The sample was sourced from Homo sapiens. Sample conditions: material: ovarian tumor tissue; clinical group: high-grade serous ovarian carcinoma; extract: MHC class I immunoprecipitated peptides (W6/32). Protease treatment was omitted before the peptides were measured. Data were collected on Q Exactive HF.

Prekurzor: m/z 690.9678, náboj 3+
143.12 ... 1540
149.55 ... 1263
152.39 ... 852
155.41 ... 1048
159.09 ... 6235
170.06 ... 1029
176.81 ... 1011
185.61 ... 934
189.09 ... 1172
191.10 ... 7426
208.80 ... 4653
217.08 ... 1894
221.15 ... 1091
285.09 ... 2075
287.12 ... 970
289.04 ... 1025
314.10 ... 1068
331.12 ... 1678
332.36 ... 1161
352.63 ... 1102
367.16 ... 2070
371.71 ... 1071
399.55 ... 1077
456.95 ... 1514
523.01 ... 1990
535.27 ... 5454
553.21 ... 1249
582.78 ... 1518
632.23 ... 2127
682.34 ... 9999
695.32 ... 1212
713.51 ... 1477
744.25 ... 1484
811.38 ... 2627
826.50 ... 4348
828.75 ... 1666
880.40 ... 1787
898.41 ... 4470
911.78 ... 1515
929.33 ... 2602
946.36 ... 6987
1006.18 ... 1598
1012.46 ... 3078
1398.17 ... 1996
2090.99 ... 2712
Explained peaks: 191.10: y2, 535.27: y5, 682.34: y6, 811.38: y7, 898.41: y8, 1012.46: y9, 632.23: b5, 946.36: b8, 880.40: y8-H2O, 582.78: y11-H2O++, 744.25: b6-NH3, 929.33: b8-NH3, 189.09: int DT-CO, 217.08: int DT, 331.12: int DTN, 159.09: immonium W
Candidate peptides: {"WDTNDEQGLNSEFKSETA": "very likely, 90%"}
Modified residues: none
Calculated mass: 2069.8814 Da
Error: +0.1 ppm
Species: Homo sapiens
Measured neutral mass: 2069.882 Da
Residues the ladder does not order: W1-D5, E6-G8, K14-E16, T17-A18